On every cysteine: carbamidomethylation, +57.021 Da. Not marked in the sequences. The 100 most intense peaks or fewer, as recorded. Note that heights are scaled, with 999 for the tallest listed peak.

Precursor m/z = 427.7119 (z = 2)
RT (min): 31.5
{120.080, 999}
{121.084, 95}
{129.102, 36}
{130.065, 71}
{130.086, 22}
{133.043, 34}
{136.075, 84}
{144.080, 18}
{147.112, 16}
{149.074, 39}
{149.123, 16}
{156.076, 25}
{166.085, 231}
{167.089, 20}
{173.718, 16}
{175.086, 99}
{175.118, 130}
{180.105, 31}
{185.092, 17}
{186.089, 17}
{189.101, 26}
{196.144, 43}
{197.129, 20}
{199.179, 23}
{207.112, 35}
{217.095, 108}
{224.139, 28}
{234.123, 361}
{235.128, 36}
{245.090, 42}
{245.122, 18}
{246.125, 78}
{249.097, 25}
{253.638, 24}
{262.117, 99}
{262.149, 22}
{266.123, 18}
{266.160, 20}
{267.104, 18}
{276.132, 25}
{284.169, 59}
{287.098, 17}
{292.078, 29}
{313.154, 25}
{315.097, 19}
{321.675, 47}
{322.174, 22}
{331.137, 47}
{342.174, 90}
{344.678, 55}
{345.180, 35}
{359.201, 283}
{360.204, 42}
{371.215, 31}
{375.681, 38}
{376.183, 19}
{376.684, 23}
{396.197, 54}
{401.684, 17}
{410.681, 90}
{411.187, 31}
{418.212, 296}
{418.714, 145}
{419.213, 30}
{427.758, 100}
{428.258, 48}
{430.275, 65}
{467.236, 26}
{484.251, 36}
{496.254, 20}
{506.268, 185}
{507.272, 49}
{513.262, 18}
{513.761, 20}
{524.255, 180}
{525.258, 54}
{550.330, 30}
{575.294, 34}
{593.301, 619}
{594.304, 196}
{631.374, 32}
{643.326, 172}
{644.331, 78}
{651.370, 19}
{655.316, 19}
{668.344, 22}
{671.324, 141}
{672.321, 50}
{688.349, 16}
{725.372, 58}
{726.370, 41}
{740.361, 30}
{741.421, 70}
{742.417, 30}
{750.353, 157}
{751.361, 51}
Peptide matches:
1) NFSFPSR (firm)
PTMs: none
Precursor mass error: +1.2 ppm
Backbone bonds with an ion: 6 of 6
Protein match: Cyclin-dependent kinase 2 (cdk-2, O61847)
Organism: Caenorhabditis elegans
Measured neutral mass: 853.409 Da
Annotation:
y1: 175.118
y2: 262.149
y3: 359.201
y4: 506.268
y4++: 253.638
y5: 593.301
y6: 740.361
b2: 262.117
y2-NH3: 245.122
y3-NH3: 342.174
y5-H2O: 575.294
b2-NH3: 245.090
b3-H2O: 331.137
a2: 234.123
int. PS: 185.092
Imm-F: 120.080
Imm-F iso1: 121.084
a2 iso1: 235.128
y3 iso1: 360.204
y4 iso1: 507.272
y5 iso1: 594.304

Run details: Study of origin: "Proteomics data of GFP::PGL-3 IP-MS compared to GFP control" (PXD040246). Taxon: Caenorhabditis elegans. Sample conditions: material: embryos; treatment: heat stress (26 °C); extract: GFP-Trap immunoprecipitation. Digestion of the proteins employed trypsin. These are HCD spectra acquired on Orbitrap Exploris 480.